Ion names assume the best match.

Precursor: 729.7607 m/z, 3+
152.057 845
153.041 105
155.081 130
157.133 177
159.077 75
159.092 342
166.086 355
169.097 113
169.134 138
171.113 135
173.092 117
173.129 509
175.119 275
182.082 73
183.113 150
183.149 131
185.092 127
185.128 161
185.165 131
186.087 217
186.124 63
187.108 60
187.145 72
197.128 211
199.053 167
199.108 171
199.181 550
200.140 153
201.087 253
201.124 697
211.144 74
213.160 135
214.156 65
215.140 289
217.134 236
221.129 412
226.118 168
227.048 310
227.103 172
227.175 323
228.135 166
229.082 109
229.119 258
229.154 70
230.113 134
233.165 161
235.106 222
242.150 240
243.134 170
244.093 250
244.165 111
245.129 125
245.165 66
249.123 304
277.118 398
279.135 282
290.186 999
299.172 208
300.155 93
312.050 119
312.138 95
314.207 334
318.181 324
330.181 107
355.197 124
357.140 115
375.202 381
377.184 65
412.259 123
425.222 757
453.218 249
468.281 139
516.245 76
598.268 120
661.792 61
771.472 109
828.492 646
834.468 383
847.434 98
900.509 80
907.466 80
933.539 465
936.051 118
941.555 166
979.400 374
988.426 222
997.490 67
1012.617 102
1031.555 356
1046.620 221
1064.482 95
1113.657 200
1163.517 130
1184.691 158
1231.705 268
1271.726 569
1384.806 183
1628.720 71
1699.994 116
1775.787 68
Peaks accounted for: y1 +R (175.119), y6 (771.472), y7 +G (828.492), y8 +L (941.555), y9 +A (1012.617), y10 +T (1113.657), y11 +A (1184.691), y12 +S (1271.726), y13 +L (1384.806), y16 +TTI (1699.994), b1 +(cam)-L (171.113), b2 +F (318.181), b3 +G (375.202), a2 (290.186), internal ALG (242.150), internal ILS (314.207)
Top hit: (cam)-LFGLTTILSATALGFLAHKR (90%)
Precursor mass error: +1.2 ppm | Cleavages seen: 13 of 19 | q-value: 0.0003 | Protein match: Amine oxidase [flavin-containing] B (Maob, Q8BW75) | Residues: 495-514 | Taxon: Mus musculus

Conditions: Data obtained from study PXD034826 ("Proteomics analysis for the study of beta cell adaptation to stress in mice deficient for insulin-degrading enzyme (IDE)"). Origin (species): Mus musculus. Experimental condition: strain: NOD; material: pancreatic islets. Proteolysis was carried out with trypsin. Measurements were performed with timsTOF as the instrument. Peaks come from MaxQuant's processed lists, in which most multiply charged fragments are given as 1+.